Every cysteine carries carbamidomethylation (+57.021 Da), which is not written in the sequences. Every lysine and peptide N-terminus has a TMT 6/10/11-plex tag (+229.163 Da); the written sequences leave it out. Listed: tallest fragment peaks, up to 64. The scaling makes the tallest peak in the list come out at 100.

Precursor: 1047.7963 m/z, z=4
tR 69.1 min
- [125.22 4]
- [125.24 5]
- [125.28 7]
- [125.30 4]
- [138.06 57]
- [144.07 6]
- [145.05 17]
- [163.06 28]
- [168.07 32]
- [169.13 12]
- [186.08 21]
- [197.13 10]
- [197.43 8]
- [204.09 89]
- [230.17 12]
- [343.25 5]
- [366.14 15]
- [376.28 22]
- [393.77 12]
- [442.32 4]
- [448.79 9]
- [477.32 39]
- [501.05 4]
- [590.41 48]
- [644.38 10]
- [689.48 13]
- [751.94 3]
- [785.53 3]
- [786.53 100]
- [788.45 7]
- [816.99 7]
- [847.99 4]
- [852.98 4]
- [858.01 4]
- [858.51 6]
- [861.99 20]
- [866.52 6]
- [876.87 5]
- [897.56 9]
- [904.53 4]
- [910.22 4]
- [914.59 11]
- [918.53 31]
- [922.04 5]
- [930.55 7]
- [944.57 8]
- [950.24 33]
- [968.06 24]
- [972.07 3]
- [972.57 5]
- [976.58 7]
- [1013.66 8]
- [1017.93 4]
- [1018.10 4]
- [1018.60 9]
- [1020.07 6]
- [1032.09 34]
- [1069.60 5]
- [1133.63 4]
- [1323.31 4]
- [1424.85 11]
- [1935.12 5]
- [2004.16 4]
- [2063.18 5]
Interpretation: LVSDKVN(HexNAc2Hex7)GTFIVQPVLTK picked at isotope +2 (prob. 0.90)
Mods: an N-glycan of composition HexNAc2Hex7 on N7
Monoisotopic mass: 4185.1421 Da
Share of listed intensity explained: 69%
Bond coverage: 10 of 17
Organism: Gadus morhua
Explained peaks: 376.28: y_1; 477.32: y_2; 590.41: y_3; 689.48: y_4; 786.53: y_5; 393.77: y_5^2; 914.59: y_6; 1013.66: y_7; 343.25: b_1; 442.32: b_2; 644.38: b_4; 816.99: b_11^2; 866.52: b_12^2; 930.55: b_13^2; 897.56: y_6-NH3; 448.79: y_6-H2O^2; 751.94: b_10-NH3^2; 858.01: b_12-NH3^2; 922.04: b_13-NH3^2; 138.06: oxonium HexNAc fragment; 144.07: oxonium HexNAc fragment; 168.07: oxonium HexNAc-2H2O; 186.08: oxonium HexNAc-H2O; 204.09: oxonium HexNAc; 366.14: oxonium HexHexNAc; 950.24: Y1^3; 1017.93: Y2^3; 1323.31: Y0^2; 1424.85: Y1^2; 169.13: internal PV-CO; 197.13: internal PV; 230.17: intact tag; 858.51: b_12-NH3^2 M+1

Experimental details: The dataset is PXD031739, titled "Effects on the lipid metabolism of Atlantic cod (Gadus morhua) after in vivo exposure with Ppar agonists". The sample was taken from Gadus morhua. Experimental condition: material: liver. The digesting enzyme was trypsin. Acquired on Q Exactive with HCD.